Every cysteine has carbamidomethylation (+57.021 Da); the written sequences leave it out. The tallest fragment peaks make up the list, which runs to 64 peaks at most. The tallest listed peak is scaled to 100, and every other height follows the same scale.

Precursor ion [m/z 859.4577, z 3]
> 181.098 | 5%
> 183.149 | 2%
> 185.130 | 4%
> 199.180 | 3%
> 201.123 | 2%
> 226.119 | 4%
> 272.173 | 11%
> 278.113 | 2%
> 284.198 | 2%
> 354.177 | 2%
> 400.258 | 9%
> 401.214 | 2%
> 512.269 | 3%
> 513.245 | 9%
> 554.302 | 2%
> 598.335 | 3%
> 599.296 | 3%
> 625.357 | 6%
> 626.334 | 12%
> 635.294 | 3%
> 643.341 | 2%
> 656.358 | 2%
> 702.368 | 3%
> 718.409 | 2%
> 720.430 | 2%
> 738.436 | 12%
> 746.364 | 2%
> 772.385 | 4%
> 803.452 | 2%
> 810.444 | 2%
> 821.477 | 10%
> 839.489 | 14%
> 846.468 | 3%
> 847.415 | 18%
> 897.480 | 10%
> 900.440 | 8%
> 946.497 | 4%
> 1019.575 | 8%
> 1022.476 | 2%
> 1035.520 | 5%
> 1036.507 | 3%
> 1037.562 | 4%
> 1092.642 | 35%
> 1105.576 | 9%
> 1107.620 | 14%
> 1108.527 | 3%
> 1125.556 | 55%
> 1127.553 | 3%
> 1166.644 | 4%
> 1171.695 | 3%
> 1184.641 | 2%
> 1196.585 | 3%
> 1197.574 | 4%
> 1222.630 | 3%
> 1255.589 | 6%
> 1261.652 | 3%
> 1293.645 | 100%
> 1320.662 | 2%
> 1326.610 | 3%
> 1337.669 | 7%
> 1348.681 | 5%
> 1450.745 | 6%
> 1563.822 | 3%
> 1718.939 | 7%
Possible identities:
1. TPEIALLTPTFVPAPQQEEIEPR (0.99)
Mods: none
Elemental formula: C117H186N28O37
Calculated mass: 2575.3534 Da
Intensity explained: 53%
Cleavages seen: 12 of 22
Organism: Danio rerio
Identified fragments: 181.098 b2-H2O, 185.130 int IA, 226.119 int PQ, 272.173 y2, 354.177 int PQQ, 401.214 y3, 512.269 b5, 625.357 b6, 643.341 y5, 720.430 b7-H2O, 738.436 b7, 772.385 y6, 821.477 b8-H2O, 839.489 b8, 900.440 y7, 1019.575 b10-H2O, 1108.527 y9-NH3, 1125.556 y9, 1166.644 b11-H2O, 1196.585 y10, 1293.645 y11

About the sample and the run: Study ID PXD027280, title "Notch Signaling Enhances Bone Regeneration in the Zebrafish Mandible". Taxon: Danio rerio. The sample: material: regenerating mandible tissue. For digestion, trypsin was used. Acquisition was done on Q Exactive HF. Fragment peaks have been charge-reduced to 1+ wherever their charge could be determined.